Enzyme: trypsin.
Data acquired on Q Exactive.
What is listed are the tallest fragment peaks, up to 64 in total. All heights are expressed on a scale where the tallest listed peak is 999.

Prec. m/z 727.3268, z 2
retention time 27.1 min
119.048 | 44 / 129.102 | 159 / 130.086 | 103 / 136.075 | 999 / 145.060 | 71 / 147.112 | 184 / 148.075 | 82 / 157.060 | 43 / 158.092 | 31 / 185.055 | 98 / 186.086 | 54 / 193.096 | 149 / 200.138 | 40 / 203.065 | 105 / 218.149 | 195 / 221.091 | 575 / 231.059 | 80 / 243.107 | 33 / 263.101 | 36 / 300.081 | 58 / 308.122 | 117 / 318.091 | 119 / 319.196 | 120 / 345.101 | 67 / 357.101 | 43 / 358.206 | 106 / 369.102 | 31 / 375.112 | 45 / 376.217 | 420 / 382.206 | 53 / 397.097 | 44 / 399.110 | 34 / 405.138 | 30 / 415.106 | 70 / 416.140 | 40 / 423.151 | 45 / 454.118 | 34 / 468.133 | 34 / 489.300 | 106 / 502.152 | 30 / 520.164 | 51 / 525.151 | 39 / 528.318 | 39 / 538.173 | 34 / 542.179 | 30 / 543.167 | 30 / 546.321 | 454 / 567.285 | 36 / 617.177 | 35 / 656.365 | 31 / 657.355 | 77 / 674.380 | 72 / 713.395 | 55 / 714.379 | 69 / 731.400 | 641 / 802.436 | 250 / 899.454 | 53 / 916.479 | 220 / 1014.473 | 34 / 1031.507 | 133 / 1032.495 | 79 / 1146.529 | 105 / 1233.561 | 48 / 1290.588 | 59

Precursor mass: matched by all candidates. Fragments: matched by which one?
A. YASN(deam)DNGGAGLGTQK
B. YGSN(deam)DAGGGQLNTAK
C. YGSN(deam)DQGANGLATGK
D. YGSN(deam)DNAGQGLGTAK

Answer: D

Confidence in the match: high
Marked peaks: 136.075: immonium Y; 731.400: y8; 221.091: b2; 546.321: y6; 376.217: y4; 802.436: y9; 916.479: y10; 218.149: y2; 147.112: y1; 129.102: y1-H2O; 193.096: a2; 1031.507: y11; 319.196: y3; 318.091: int SN(deam)D; 308.122: b3; 358.206: y4-H2O; 489.300: y5; 1146.529: y12; 203.065: int SN(deam); 130.086: y1-NH3; 185.055: int SN(deam)-H2O; 231.059: int N(deam)D; 657.355: y7-NH3; 674.380: y7; 145.060: int GS; 714.379: y8-NH3; 345.101: int N(deam)DN; 1290.588: y14; 300.081: int SN(deam)D-H2O; 713.395: y8-H2O; 186.086: int NA; 899.454: y10-NH3; 520.164: b5-H2O; 1233.561: y13; 375.112: int GSN(deam)D; 423.151: b4; 416.140: int N(deam)DNA; 200.138: y2-H2O; 1014.473: y11-NH3; 538.173: b5; 243.107: int NAG; 656.365: y7-H2O; 158.092: int NA-CO; 405.138: b4-H2O